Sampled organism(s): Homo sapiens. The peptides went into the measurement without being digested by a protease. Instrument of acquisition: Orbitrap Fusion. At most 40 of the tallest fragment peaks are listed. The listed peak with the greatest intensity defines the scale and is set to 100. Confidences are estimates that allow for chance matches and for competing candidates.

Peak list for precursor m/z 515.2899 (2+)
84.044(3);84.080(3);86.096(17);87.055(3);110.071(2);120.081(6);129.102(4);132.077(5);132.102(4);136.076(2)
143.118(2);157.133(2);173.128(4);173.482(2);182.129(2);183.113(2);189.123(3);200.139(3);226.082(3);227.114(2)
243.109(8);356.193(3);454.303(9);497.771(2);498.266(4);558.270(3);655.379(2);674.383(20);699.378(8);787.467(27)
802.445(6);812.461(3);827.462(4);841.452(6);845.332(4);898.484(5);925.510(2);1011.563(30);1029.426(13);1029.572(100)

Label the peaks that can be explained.
132.102  y1
189.123  y2
674.383  y6
787.467  y7
243.109  b2
356.193  b3
841.452  b7
226.082  b2-NH3
87.055  a1
1029.572  precursor
84.044  Imm-E-H2O
86.096  Imm-L/I

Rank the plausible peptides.
NQISRIEGL [confident, 98%]